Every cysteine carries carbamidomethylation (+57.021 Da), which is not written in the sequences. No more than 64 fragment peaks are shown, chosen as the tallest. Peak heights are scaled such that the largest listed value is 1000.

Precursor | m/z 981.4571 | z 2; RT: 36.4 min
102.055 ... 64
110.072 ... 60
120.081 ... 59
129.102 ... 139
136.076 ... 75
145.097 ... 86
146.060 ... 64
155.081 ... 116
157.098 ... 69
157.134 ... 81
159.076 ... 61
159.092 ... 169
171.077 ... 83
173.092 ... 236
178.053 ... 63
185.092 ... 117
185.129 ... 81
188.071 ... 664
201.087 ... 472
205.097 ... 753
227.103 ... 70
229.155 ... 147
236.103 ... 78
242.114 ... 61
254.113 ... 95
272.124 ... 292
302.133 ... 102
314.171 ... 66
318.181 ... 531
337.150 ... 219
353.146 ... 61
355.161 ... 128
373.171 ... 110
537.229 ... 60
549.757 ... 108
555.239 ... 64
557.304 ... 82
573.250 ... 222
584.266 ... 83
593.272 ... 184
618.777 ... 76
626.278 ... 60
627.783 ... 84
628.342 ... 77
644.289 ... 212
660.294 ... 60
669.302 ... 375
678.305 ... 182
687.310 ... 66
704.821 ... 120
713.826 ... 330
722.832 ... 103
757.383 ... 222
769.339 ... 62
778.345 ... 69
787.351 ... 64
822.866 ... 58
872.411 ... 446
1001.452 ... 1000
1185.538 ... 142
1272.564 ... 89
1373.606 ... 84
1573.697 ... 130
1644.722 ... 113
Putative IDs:
1) SAIERAEDEPSSTAEALW (0.99)
Mods: none
Formula: C83H128N22O33
Bond coverage: 14 of 17
Stretches of unproven order: S1-A2, I3-R5
Peak annotations: 102.055 (Imm-E), 145.097 (int TA-CO), 155.081 (int TA-H2O), 157.098 (int PS-CO), 157.134 (int AI-CO), 159.076 (b2+), 159.092 (Imm-W), 173.092 (int TA), 185.092 (int PS), 185.129 (int AI), 201.087 (int AE), 205.097 (y1+), 227.103 (int EP), 254.113 (int PSS-H2O), 272.124 (int PSS), 302.133 (int TAE), 314.171 (int AIE), 318.181 (y2+), 373.171 (int PSST), 549.757 (b10++), 557.304 (b5+), 573.250 (int PSSTAE), 584.266 (b11-H2O++), 593.272 (b11++), 627.783 (b12-H2O++), 628.342 (b6+), 678.305 (b13-H2O++), 687.310 (b13++), 713.826 (b14-H2O++), 722.832 (b14++), 757.383 (b7+), 778.345 (b15-H2O++), 787.351 (b15++), 822.866 (b16++), 872.411 (b8+), 1001.452 (b9+), 1185.538 (b11+), 1272.564 (b12+), 1373.606 (b13+), 1573.697 (b15+), 1644.722 (b16+)

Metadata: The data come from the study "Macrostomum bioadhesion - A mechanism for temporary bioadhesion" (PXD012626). Sample origin: Macrostomum lignano. Sample conditions: strain: DV1; material: adhesive footprints. Protein cleavage by chymotrypsin. Recorded with HCD fragmentation (instrument: Q Exactive).